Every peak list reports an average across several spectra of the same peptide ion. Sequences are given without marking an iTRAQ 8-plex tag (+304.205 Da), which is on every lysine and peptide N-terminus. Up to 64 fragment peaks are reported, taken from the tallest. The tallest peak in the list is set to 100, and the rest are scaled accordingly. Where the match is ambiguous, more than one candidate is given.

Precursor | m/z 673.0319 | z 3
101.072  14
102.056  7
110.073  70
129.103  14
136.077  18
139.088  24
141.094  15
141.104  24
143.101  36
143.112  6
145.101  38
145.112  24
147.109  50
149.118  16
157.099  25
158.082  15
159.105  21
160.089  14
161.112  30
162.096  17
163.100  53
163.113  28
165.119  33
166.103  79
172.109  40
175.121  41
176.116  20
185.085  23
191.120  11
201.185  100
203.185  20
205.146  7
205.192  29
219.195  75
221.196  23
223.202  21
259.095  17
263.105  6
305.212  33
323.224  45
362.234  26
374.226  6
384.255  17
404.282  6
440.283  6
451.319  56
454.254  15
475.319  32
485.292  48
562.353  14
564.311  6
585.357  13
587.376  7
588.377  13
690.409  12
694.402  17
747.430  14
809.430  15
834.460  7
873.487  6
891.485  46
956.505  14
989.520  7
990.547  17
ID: GLSQGSGVAFDNEK
Estimated confidence: very strong, 99%
Mods: only the fixed ones
Elemental formula: C73[13C]14H141N23[15N]2O29
Bond coverage: 12 of 13
Protein's organism: Escherichia coli
Order taken from the database: N12-E13
Annotated peaks: 101.072 imm(Q); 102.056 imm(E); 305.212 intact tag; 362.234 b1; 451.319 y1; 475.319 b2; 562.353 b3; 690.409 b4; 694.402 y3; 747.430 b5; 809.430 y4; 834.460 b6; 891.485 b7; 956.505 y5; 990.547 b8

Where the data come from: Material from Escherichia coli was analysed. The fragmentation method was HCD.